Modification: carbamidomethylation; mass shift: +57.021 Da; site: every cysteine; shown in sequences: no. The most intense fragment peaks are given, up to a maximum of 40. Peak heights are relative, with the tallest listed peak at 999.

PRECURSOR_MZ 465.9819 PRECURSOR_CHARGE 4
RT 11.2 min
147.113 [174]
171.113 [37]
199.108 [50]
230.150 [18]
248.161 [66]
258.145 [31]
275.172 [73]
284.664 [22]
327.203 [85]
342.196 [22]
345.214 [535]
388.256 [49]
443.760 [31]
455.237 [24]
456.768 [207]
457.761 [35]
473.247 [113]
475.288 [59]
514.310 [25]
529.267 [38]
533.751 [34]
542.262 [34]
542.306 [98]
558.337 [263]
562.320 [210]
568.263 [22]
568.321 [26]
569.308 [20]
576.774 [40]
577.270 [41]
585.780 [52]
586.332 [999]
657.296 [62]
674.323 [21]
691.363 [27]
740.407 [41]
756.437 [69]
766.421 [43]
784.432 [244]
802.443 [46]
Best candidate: ERNQEKPSNSESSLGAK (0.99)
Share of listed intensity explained: 22%
Protein match: Nuclear speckle splicing regulatory protein 1 (NSRP1, Q9H0G5)
Observed mass: 1859.898 Da
Assignments: 147.113 is y1 | 258.145 is y3-NH3 | 275.172 is y3 | 388.256 is y4 | 475.288 is y5 | 533.751 is b9-NH3++ | 542.262 is b9++ | 562.320 is y6 | 576.774 is b10-H2O++ | 577.270 is b10-NH3++ | 585.780 is b10++ | 657.296 is b5 | 691.363 is y7

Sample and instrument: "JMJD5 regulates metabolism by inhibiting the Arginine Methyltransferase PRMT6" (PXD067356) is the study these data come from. The study's record names Homo sapiens and Mus musculus. Experimental condition: genotype: JMJD5 catalytically dead mutant. Enzyme: trypsin. Spectra from Orbitrap Fusion Lumos, fragmentation method HCD.